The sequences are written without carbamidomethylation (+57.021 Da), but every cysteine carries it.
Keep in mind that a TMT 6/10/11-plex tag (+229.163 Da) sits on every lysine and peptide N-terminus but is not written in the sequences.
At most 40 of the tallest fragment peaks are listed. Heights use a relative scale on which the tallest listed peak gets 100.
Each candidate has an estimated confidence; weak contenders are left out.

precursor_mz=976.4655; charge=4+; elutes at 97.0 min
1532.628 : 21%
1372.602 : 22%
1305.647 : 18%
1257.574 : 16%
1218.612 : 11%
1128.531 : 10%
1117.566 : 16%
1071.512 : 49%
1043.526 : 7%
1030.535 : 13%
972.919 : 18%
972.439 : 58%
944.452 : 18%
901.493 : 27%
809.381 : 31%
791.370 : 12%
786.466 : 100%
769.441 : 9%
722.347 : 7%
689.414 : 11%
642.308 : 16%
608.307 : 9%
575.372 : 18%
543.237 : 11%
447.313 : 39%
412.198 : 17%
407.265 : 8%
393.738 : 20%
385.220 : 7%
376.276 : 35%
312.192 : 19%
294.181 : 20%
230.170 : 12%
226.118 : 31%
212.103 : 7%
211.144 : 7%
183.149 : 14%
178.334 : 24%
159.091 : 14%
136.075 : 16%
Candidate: FCAGGSYVGEDCPQWMVPITISTSEDPNQAK
Match confidence: very strong
Modifications: only the fixed ones | Calculated mass: 3901.8367 Da | Mass error: -1.0 ppm | Intensity explained: 93% | Cleavages seen: 19 of 30 | Stretches of unproven order: F1-A3, P13-I21
Ions assigned:
| m/z | ion |
|---|---|
| 376.276 | y1 |
| 447.313 | y2 |
| 575.372 | y3 |
| 689.414 | y4 |
| 786.466 | y5 |
| 393.738 | y5(2+) |
| 901.493 | y6 |
| 1030.535 | y7 |
| 1117.566 | y8 |
| 1218.612 | y9 |
| 1305.647 | y10 |
| 608.307 | b3 |
| 722.347 | b5 |
| 809.381 | b6 |
| 972.439 | b7 |
| 1071.512 | b8 |
| 1128.531 | b9 |
| 1257.574 | b10 |
| 1372.602 | b11 |
| 1532.628 | b12 |
| 769.441 | y5-NH3 |
| 385.220 | y5-NH3(2+) |
| 791.370 | b6-H2O |
| 944.452 | a7 |
| 183.149 | int PI-CO |
| 211.144 | int PI |
| 212.103 | int PN |
| 226.118 | int PQ |
| 294.181 | int PIT-H2O |
| 312.192 | int PIT |
| 412.198 | int PQW |
| 543.237 | int PQWM |
| 642.308 | int PQWMV |
| 136.075 | Imm-Y |
| 159.091 | Imm-W |
| 230.170 | whole tag |

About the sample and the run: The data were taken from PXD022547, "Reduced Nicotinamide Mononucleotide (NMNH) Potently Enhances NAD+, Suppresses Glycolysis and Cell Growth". The material is from Homo sapiens. The protease here was trypsin. Instrument used: Orbitrap Fusion Lumos. Fragmentation used: HCD.